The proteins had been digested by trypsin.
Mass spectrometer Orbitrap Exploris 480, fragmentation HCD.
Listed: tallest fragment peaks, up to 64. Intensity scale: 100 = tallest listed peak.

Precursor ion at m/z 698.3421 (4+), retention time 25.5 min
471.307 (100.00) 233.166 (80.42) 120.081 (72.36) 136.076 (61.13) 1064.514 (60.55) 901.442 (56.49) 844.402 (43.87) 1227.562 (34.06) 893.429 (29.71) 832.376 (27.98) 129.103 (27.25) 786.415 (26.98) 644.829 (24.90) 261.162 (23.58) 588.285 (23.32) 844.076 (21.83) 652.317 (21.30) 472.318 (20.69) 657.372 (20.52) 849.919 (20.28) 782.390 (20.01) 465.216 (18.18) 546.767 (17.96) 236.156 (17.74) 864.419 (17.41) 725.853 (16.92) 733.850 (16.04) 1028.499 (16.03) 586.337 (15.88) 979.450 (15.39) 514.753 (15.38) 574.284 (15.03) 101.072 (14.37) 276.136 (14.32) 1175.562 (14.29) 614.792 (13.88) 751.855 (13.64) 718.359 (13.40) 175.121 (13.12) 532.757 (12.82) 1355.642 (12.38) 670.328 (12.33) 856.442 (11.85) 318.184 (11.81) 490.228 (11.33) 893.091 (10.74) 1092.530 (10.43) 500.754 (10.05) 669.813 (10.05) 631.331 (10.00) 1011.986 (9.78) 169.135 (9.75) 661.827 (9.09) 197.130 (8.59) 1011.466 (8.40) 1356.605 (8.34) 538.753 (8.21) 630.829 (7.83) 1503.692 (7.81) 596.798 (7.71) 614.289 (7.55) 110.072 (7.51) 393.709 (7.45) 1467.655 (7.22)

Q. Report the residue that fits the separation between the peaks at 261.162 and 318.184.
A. For a gap of 57.022, the match is glycine (G), with residue mass 57.021.

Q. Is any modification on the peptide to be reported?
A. Modifications to report: none.

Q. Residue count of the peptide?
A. It contains 24 residues.

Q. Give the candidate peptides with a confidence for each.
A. IFGVQSHHADPVFQYYDEADPAKR
P(correct): 99%
Alternative assignments: nothing close

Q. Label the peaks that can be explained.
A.
471.307 → y4
233.166 → a2
120.081 → immonium F
136.076 → immonium Y
1064.514 → y9
901.442 → y8
1227.562 → y10
893.429 → y23³⁺ 13C
786.415 → y7
644.829 → b12²⁺
261.162 → b2
844.076 → y22³⁺
657.372 → y6
849.919 → y14²⁺
782.390 → b14²⁺
546.767 → b10²⁺
236.156 → y4²⁺
586.337 → y5
101.072 → immonium Q
276.136 → internal FQ
751.855 → y12²⁺
718.359 → b13²⁺
175.121 → y1
532.757 → y9²⁺
1355.642 → y11
318.184 → b3
893.091 → y23³⁺
1092.530 → b10
669.813 → y11-NH3²⁺
169.135 → internal PV-CO
197.130 → internal PV
1011.466 → y17²⁺
614.289 → y10²⁺
110.072 → immonium H
393.709 → y7²⁺

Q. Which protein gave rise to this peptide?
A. Threonine synthase (thrC, A0A4P6I2E1, Solidesulfovibrio carbinolicus), residues 295 to 318.

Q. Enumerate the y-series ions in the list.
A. y1, y4, y5, y6, y7, y8, y9, y10, y11, y12, y14, y17, y22 and y23.

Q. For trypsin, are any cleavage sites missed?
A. After K23; 1 in total.

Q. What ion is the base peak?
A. m/z 471.307 is identified as y4, representing the last 4 residues (PAKR), charge 1+.